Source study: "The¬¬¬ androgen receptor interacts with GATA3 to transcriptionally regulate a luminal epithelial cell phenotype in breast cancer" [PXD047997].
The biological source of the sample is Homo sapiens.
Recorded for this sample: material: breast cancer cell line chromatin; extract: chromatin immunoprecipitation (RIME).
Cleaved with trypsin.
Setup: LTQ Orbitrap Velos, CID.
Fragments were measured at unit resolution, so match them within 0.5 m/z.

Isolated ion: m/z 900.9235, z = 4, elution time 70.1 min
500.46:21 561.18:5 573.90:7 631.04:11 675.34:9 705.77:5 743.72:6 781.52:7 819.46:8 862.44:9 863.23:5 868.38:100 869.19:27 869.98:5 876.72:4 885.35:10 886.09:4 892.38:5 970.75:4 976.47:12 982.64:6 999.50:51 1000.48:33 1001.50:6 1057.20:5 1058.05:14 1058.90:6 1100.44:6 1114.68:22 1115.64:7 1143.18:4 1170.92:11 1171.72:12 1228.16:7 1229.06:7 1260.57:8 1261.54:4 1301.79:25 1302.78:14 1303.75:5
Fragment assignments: 500.46: y8^2, 561.18: y4, 631.04: y10^2, 675.34: y5, 868.38: b22^3, 885.35: y7-17, 976.47: b25^3, 999.50: y8, 1000.48: y8 iso1, 1058.05: b18^2, 1114.68: b19^2, 1170.92: y19^2 or b20^2, 1260.57: y10, 1301.79: b22^2
Putative IDs:
1. ADAQQN(deam)KFNKDQQSAFYEILNM(ox)PNLNEEQR, speculative, 25%
2. ADAQQNKFN(deam)KDQQSAFYEILNM(ox)PNLNEEQR, speculative, 20%
3. ADAQQ(deam)NKFNKDQQSAFYEILNM(ox)PNLNEEQR, speculative, 10%
4. ADAQ(deam)QNKFNKDQQSAFYEILNM(ox)PNLNEEQR, speculative, 10%
The doubt is over which residue is modified.
Precursor neutral mass: 3599.665 Da